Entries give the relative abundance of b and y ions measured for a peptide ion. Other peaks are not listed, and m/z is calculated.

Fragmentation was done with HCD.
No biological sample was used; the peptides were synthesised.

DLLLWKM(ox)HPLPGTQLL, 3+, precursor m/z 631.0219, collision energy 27
132.102(49) y1
229.118(24) b2
245.186(43) y2
342.202(44) b3
455.286(22) b4
632.350(15) b10^2+
641.366(7) b5
709.387(16) b12^2+
718.890(3) y12^2+
759.911(19) b13^2+
775.432(2) y13^2+
823.940(100) b14^2+
831.974(2) y14^2+
880.482(19) b15^2+
1053.555(4) b8
1263.692(8) b10

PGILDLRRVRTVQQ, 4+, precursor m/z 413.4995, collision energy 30
147.076(7) y1
155.081(10) b2
268.166(9) b3
381.250(3) b4
385.907(100) y9^3+
459.621(2) b12^3+
461.944(2) y11^3+
496.277(17) b5
499.639(6) y12^3+
502.307(4) b13^3+
518.646(51) y13^3+
692.413(1) y11^2+

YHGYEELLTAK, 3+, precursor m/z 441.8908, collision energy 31
147.113(59) y1
216.644(5) y4^2+
218.150(49) y2
301.130(44) b2
319.198(93) y3
358.151(34) b3
432.282(100) y4
521.214(20) b4
545.366(37) y5
650.257(32) b5
674.408(15) y6
779.299(71) b6
892.384(22) b7

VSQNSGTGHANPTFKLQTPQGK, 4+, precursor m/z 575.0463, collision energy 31
147.113(32) y1
187.108(49) b2
204.134(28) y2
332.193(6) y3
386.222(7) y7^2+
415.571(9) y11^3+
429.246(48) y4
450.269(11) y8^2+
523.803(18) y9^2+
530.293(29) y5
541.958(13) y15^3+
575.641(70) y16^3+
594.648(30) y17^3+
622.854(42) y11^2+
623.659(52) y18^3+
655.997(39) b19^3+
658.352(25) y6
661.673(80) y19^3+
679.875(21) y12^2+
698.684(100) b20^3+
704.359(14) y20^3+
715.394(28) y13^2+
733.370(87) y21^3+
771.436(44) y7
783.923(12) y14^2+
812.434(23) y15^2+
862.958(9) y16^2+
891.468(39) y17^2+
899.531(18) y8
934.966(32) b18^2+
983.492(15) b19^2+
992.006(36) y19^2+
1046.599(12) y9
1053.471(7) b11
1244.700(13) y11

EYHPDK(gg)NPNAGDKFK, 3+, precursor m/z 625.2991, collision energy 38
147.113(27) y1
293.113(2) b2
294.181(44) y2
390.206(3) y7^2+
422.276(35) y3
430.172(100) b3
438.732(32) y8^2+
442.698(3) b6^2+
527.225(2) b4
537.303(9) y4
548.246(3) b8^2+
594.325(58) y5
616.823(3) y10^2+
642.252(17) b5
665.362(86) y6
674.336(3) y11^2+
722.863(15) y12^2+
779.405(50) y7
876.457(71) y8
884.390(19) b6
990.500(9) y9
998.433(24) b7
1347.665(2) y11